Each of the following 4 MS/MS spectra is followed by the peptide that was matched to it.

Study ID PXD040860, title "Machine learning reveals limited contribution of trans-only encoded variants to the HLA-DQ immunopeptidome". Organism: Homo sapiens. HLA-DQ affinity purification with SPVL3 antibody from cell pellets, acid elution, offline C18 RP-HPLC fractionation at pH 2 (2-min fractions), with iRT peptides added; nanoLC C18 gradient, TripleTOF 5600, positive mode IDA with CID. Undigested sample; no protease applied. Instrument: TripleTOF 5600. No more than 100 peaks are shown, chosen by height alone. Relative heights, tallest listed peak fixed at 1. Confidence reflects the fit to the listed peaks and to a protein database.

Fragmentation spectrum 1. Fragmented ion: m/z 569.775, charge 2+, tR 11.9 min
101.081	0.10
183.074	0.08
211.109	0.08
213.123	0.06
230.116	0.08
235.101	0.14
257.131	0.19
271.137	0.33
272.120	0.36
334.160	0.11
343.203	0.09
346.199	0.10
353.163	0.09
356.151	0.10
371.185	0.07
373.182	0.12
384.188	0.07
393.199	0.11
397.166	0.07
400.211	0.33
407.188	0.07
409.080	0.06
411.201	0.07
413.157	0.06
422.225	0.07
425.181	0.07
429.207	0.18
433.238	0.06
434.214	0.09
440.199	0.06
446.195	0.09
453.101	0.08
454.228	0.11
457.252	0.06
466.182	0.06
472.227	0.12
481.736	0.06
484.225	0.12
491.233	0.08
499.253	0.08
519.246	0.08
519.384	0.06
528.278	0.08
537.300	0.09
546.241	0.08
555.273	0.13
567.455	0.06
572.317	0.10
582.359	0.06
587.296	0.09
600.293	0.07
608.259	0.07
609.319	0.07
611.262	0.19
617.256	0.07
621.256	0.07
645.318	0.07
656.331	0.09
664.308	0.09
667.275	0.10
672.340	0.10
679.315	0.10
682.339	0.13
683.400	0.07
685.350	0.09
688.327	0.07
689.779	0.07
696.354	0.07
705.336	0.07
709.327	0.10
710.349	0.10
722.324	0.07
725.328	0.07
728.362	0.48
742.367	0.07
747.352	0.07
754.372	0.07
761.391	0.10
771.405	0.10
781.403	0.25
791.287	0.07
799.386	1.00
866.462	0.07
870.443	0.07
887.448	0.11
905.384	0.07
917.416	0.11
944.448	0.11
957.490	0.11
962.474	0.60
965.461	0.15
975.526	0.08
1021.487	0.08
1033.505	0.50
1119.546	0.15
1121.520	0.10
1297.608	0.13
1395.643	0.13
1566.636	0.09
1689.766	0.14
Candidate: VGDVTGAQAYAS 99%
Calculated monoisotopic mass: 1137.5302 Da
Neutral mass: 1137.535 Da
Peak assignments: 411.201 -> y4+, 667.275 -> y7+, 272.120 -> b3+, 371.185 -> b4+, 472.227 -> b5+, 600.293 -> b7+, 728.362 -> b8+, 799.386 -> b9+, 962.474 -> b10+, 1033.505 -> b11+, 1021.487 -> y11-H2O+, 454.228 -> b5-H2O+, 710.349 -> b8-H2O+, 781.403 -> b9-H2O+, 944.448 -> b10-H2O+, 230.116 -> int(TGA), 271.137 -> int(AQA)

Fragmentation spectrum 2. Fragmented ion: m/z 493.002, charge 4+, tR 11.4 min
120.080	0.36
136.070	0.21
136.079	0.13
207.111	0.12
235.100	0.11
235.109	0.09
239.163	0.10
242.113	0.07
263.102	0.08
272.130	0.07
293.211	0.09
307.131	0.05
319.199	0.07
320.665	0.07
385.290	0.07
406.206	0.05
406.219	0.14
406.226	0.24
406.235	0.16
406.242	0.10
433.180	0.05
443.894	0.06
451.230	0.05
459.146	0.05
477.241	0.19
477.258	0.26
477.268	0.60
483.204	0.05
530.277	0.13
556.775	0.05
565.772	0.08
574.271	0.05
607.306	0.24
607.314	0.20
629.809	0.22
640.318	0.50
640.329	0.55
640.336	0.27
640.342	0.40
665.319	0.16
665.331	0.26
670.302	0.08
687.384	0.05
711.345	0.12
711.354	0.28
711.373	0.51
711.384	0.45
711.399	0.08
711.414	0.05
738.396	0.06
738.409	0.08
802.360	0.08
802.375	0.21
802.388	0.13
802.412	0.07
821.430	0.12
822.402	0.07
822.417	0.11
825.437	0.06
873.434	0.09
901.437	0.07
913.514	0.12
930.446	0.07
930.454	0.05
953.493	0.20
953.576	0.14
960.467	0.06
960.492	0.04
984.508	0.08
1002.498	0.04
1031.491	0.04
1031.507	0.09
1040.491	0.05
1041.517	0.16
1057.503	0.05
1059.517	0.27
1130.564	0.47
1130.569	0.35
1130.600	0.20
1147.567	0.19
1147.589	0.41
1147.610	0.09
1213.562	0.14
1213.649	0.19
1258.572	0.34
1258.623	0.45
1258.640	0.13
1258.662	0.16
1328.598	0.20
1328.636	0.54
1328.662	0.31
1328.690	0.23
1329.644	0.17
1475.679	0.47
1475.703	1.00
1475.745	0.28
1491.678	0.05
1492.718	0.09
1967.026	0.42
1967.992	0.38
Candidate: DRKMVGDVTGAQAYASTAK 99%
Calculated monoisotopic mass: 1967.9735 Da
Neutral mass: 1967.979 Da
Peak assignments: 319.199 -> y3+, 406.226 -> y4+, 477.268 -> y5+, 640.329 -> y6+, 320.665 -> y6++, 711.373 -> y7+, 670.302 -> y14++, 272.130 -> b2+, 687.384 -> b6+, 802.388 -> b7+, 901.437 -> b8+, 451.230 -> b8++, 1002.498 -> b9+, 1059.517 -> b10+, 530.277 -> b10++, 1130.564 -> b11+, 565.772 -> b11++, 1258.623 -> b12+, 629.809 -> b12++, 665.331 -> b13++, 443.894 -> b13+++, 1492.718 -> b14+, 821.430 -> y8-H2O+, 822.402 -> y8-NH3+, 711.345 -> y15-NH3++, 984.508 -> b9-H2O+, 1041.517 -> b10-H2O+, 556.775 -> b11-H2O++, 1475.703 -> b14-NH3+

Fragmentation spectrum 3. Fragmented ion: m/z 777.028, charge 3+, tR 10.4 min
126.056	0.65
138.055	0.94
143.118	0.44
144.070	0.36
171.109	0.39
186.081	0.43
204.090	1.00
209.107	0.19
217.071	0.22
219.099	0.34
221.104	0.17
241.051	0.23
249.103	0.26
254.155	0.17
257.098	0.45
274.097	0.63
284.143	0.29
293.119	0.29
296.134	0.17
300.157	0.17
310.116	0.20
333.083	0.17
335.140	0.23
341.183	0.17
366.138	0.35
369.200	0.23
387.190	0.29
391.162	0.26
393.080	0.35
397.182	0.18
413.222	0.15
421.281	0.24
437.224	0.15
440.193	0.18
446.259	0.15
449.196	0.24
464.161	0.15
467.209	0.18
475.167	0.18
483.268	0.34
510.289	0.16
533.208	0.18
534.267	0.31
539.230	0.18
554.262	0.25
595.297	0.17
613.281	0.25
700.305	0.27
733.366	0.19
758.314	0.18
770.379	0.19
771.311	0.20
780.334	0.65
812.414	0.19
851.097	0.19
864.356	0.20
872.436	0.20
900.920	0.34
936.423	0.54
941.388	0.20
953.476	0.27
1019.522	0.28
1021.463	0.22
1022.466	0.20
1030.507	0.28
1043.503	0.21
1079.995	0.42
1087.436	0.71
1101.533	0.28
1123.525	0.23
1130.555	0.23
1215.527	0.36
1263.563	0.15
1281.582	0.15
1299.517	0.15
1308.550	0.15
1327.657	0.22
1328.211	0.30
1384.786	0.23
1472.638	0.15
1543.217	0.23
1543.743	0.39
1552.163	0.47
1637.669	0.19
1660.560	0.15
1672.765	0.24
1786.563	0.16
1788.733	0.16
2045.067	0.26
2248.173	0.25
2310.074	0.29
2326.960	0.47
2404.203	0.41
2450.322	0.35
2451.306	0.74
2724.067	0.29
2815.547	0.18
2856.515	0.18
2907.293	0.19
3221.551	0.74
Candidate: AVDTAAQISEQKSNDASEAEHQ 99%
Calculated monoisotopic mass: 2328.0466 Da
Neutral mass: 2328.062 Da
Peak assignments: 284.143 -> y2+, 613.281 -> y5+, 700.305 -> y6+, 771.311 -> y7+, 1087.436 -> y10+, 1215.527 -> y11+, 1472.638 -> y13+, 780.334 -> y14++, 1672.765 -> y15+, 900.920 -> y16++, 936.423 -> y17++, 1079.995 -> y20++, 171.109 -> b2+, 387.190 -> b4+, 770.379 -> b8+, 467.209 -> y4-NH3+, 143.118 -> a2+

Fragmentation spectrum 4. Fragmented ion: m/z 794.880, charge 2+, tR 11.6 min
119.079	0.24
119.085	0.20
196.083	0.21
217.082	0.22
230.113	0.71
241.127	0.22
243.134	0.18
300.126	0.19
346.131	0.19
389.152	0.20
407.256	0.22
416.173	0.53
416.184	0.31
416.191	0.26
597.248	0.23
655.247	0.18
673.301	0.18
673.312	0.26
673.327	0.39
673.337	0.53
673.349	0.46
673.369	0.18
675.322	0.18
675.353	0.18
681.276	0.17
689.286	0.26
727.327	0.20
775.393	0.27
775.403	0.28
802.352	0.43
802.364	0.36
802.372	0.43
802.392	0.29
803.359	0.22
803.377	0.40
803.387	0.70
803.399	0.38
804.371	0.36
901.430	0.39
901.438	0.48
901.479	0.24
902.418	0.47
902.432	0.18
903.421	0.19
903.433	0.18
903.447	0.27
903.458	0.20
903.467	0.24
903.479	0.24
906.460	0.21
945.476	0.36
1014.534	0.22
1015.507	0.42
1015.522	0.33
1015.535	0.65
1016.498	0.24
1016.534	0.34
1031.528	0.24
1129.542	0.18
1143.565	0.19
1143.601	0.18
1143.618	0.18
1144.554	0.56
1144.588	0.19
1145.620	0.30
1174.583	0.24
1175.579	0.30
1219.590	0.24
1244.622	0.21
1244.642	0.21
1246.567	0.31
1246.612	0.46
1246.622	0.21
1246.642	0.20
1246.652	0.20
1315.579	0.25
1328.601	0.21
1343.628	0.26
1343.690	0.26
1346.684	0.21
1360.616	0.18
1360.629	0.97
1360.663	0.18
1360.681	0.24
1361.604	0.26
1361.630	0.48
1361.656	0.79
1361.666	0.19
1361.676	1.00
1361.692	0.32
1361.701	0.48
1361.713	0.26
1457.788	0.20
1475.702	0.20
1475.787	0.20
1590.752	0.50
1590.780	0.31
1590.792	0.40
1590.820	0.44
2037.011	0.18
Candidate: TQDTELVETRPAGDG 90%
Calculated monoisotopic mass: 1587.7376 Da
Neutral mass: 1587.745 Da
Peak assignments: 416.173 -> y5+, 673.327 -> y7+, 802.372 -> y8+, 901.438 -> y9+, 1014.534 -> y10+, 1143.565 -> y11+, 1244.622 -> y12+, 230.113 -> b2+, 803.377 -> y8+ iso1, 804.371 -> y8+ iso2, 902.432 -> y9+ iso1, 903.421 -> y9+ iso2, 903.433 -> y9+ iso2